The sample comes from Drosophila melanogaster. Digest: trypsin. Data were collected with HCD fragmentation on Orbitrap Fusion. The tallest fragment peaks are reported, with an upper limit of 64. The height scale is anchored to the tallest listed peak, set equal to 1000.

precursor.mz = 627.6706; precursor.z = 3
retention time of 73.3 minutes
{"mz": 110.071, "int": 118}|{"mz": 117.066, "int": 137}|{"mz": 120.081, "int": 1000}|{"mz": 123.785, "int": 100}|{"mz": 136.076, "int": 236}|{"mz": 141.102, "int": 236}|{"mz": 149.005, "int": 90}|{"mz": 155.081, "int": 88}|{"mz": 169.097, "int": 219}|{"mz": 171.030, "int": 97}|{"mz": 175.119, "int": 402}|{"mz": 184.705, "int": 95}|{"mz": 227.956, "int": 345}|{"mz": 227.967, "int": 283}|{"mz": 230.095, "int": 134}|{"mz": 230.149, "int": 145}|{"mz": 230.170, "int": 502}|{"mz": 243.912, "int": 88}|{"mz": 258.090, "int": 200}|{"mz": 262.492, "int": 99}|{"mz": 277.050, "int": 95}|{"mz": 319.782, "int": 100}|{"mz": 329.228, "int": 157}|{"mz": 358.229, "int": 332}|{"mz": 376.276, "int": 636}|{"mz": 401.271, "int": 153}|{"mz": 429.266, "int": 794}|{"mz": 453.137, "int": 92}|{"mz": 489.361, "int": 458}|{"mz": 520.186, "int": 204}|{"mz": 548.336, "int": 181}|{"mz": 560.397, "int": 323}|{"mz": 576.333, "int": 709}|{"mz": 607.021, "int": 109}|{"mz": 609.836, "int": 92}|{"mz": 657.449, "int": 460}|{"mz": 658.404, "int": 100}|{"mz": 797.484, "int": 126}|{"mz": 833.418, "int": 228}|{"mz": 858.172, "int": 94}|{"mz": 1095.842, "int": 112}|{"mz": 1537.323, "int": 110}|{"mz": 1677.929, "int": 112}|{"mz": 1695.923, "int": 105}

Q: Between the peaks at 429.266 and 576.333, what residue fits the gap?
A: With a residue mass of 147.068, phenylalanine (F) matches the gap of 147.067.

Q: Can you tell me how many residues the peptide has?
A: Residues: 12.

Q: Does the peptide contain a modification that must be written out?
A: Yes, the following: a TMT 6/10/11-plex tag on the N-terminus, carbamidomethylation on C5 and a TMT 6/10/11-plex tag on K12.

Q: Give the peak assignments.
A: [(376.276, "y1+"), (489.361, "y2+"), (560.397, "y3+"), (657.449, "y4+"), (329.228, "y4++"), (358.229, "b1+"), (429.266, "b2+"), (576.333, "b3+"), (833.418, "b5+"), (401.271, "a2+"), (548.336, "a3+"), (141.102, "int. PA-CO"), (169.097, "int. PA"), (230.095, "int. PC(cam)-CO"), (258.090, "int. PC(cam)"), (520.186, "int. PC(cam)FD"), (120.081, "Imm-F"), (230.170, "cleaved tag")]

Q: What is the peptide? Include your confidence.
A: (tmt)-QAFPC(cam)FDEPALK(tmt)
Estimated confidence: secure, 99%

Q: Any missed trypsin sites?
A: Missed cleavages: none.

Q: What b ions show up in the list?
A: b1, b2, b3 and b5.